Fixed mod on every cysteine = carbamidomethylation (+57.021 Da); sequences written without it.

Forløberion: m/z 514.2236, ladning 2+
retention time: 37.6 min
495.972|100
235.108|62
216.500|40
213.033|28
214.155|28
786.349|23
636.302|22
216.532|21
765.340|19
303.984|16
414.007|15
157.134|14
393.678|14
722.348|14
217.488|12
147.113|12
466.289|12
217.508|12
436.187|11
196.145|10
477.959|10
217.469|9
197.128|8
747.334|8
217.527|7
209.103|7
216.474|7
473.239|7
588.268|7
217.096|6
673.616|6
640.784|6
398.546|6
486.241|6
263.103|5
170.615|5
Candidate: DFESLCEK
Est. probability: 95%
Monoisotopic mass: 1026.4328 Da; Cleavages seen: 4 of 7; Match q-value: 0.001; Protein: Rhodopsin kinase grk7a (grk7a, Q49HM9); Organism: Danio rerio
Fragment assignments: y1+ at 147.113, a2+ at 235.108, b2+ at 263.103, y3+ at 436.187, y5+ at 636.302, y6-H2O+ at 747.334, y6+ at 765.340

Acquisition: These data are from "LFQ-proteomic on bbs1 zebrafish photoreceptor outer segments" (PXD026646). Material from Danio rerio was analysed. Recorded for this sample: material: photoreceptor outer segments (retina); genotype: wild type sibling; time: adult, 5 months; extract: sucrose gradient enriched outer segments. Proteolytic enzyme: trypsin. Instrument: Q Exactive HF (fragmentation by HCD).